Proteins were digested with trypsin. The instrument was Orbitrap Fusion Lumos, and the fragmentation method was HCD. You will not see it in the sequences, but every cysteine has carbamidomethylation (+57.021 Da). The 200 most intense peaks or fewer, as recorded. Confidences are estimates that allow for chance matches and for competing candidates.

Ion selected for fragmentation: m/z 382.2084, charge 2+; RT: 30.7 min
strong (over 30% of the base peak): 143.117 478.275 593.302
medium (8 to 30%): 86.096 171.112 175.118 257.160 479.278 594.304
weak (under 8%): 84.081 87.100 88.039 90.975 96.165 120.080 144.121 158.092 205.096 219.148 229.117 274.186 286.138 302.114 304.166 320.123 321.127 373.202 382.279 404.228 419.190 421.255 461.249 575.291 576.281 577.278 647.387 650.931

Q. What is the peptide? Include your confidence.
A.
1. GLDGFVR - 99%

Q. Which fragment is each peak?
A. immonium L/I (86.096) | immonium L/I 13C (87.100) | immonium D (88.039) | immonium F (120.080) | a2 (143.117) | a2 13C (144.121) | y1-NH3 (158.092) | b2 (171.112) | y1 (175.118) | internal-GF (205.096) | internal-LD (229.117) | y2-NH3 (257.160) | y2 (274.186) | b3 (286.138) | internal-GFV (304.166) | internal-DGF (320.123) | internal-DGF 13C (321.127) | parent-H2O++ (373.202) | y3-NH3 (404.228) | internal-DGFV (419.190) | y3 (421.255) | y4-NH3 (461.249) | y4 (478.275) | y4 13C (479.278) | y5-H2O (575.291) | y5-NH3 (576.281) | y5 (593.302) | y5 13C (594.304)

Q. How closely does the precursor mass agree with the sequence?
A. The m/z should be 382.2085 in theory, so the error is -0.2 ppm.